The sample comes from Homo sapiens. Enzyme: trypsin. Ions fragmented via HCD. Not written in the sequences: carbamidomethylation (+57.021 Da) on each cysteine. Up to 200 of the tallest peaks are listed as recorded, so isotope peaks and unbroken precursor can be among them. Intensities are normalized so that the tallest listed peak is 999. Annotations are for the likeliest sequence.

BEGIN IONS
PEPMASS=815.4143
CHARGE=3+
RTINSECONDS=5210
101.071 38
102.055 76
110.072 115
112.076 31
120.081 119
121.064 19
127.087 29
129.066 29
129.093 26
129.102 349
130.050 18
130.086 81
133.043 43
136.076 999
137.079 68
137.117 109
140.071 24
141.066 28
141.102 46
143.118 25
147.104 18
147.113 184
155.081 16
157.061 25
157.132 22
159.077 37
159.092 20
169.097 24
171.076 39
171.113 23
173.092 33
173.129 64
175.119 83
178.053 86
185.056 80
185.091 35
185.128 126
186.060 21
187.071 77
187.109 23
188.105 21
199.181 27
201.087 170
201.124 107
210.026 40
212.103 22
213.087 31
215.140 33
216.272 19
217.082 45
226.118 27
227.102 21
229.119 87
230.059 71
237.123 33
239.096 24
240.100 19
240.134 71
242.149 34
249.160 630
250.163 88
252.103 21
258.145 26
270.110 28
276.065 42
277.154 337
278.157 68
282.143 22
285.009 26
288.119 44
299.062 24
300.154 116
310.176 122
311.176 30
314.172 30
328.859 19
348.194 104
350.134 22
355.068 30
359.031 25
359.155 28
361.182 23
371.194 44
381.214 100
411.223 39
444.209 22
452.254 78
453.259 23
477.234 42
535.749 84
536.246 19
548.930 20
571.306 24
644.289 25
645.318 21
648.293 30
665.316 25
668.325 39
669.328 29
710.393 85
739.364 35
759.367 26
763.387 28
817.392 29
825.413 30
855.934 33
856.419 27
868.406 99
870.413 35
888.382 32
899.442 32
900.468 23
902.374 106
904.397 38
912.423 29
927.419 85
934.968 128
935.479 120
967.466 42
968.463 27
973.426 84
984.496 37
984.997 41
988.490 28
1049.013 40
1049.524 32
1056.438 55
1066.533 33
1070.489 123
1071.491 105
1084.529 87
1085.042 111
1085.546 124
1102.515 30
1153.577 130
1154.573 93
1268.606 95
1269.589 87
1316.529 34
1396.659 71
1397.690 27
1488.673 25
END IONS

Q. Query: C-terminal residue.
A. Lysine, K.

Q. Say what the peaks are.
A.
mz,ion
147.113,y1 +K
310.176,y2 +Y
381.214,y3 +A
452.254,y4 +A
668.325,y6 +SE
739.364,y7 +A
868.406,y8 +E
967.466,y9 +V
1066.533,y10 +V
1153.577,y11 +S
1268.606,y12 +N[Deamidated]
855.934,y16^2
899.442,y17^2 +S
934.968,y18^2 +A
984.496,y19^2 +V
1049.013,y20^2 +E
1084.529,y21^2 +A
277.154,b2 +YL
348.194,b3 +A
477.234,b4 +E
129.102,y1-H2O
130.086,y1-NH3
282.143,y5-H2O^2
361.182,y7-H2O^2
988.490,b19-NH3^2
249.160,a2
141.066,int AS-H2O
143.118,int VA-CO
157.132,int LA-CO
159.077,int AS
169.097,int SV-H2O
171.113,int VA
173.092,int AE-CO
185.128,int LA
187.071,int GE
187.109,int SV
201.087,int AE
201.124,int EV-CO
217.082,int SE
229.119,int EV
240.134,int EK-H2O
258.145,int EK
270.110,int EAS-H2O
288.119,int EAS
300.154,int AEV
314.172,int LAE
359.155,int ASEA
371.194,int AEVA
102.055,immonium E
136.076,immonium Y
137.079,immonium Y iso1
250.163,a2 iso1
278.157,b2 iso1
311.176,y2 iso1
453.259,y4 iso1
669.328,y6 iso1
968.463,y9 iso1
984.997,y19^2 iso1
1049.524,y20^2 iso1
1154.573,y11 iso1

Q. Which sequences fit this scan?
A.
* YLAEVASGEKKN[Deamidated]SVVEASEAAYK, probability 99%

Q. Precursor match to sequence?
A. The m/z should be 815.4112 in theory, so the error is +3.8 ppm.

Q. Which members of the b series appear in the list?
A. b2, b3 and b4.